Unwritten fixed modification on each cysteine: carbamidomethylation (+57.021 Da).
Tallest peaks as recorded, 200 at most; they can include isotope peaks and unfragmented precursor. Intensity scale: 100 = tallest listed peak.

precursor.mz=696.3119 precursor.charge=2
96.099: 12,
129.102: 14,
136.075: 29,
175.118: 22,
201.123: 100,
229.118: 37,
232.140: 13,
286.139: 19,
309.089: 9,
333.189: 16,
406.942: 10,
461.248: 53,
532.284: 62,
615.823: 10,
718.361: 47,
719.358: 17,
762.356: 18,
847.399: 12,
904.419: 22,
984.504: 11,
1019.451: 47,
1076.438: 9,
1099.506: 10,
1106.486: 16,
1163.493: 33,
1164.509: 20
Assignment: DLGSN[Deamidated]GEWAGATGR
Confidence: 99%
Other contenders: none in contention
Mods: deamidation on N5
Elemental formula: C57H86N18O23
Precursor error: -1.5 ppm
Share of listed intensity explained: 75%
From protein: Jacalin-type lectin domain-containing protein (ASPBRDRAFT_59581, A0A1L9U538)
Residues: 124-137
Residues the ladder does not order: D1-L2, G10-A11
Annotated peaks:
175.12: y1
201.12: a2
229.12: b2
232.14: y2
286.14: b3
333.19: y3
461.25: y5
532.28: y6
718.36: y7
847.40: y8
904.42: y9
1019.45: y10
1106.49: y11
1163.49: y12

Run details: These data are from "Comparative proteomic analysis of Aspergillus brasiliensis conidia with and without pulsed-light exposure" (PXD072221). Sample: Aspergillus brasiliensis CBS 101740. Conditions of this sample: strain: CBS 101740; material: conidia; treatment: pulsed light; dose: 1.24 J/cm2. Proteolysis: trypsin. Mass spectrometer: Q Exactive HF.